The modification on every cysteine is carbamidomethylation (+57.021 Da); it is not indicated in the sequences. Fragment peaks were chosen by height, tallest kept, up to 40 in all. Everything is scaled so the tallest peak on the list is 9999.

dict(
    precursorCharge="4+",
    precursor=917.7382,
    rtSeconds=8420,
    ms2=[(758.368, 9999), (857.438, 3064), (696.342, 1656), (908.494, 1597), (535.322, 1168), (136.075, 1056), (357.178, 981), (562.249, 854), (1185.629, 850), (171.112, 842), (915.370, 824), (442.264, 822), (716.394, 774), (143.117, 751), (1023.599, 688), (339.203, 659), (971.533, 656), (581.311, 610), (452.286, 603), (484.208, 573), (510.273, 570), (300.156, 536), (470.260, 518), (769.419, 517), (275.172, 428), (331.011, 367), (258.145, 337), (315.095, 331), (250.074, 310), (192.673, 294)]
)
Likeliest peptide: AVEGIPAGLLTYPPLMAADIVLYNTNIVPVGDDQK
Est. probability: 90%
Formula: C167H267N39O51S; Precursor error: +0.5 ppm; Share of listed intensity explained: 68%; Bonds covered: 8 of 34; Neutral mass: 3666.924 Da; Residues whose order the peaks leave open: A1-V2, P6-I27, P29-V30, G31-D33, Q34-K35
Identified fragments:
  136.075 Imm-Y
  143.117 a2
  171.112 b2
  258.145 y2-NH3
  275.172 y2
  300.156 b3
  339.203 internal-GIPA
  357.178 b4
  442.264 a5
  452.286 internal-PAGLL
  470.260 b5
  510.273 internal-PPLMA
  562.249 y5
  581.311 internal-PPLMAA
  758.368 y7
  857.438 y8

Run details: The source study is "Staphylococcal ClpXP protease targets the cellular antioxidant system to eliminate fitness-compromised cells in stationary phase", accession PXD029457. The sample originates from Staphylococcus aureus. Digestion of the proteins employed trypsin. The mass spectrometer was Orbitrap Fusion Lumos.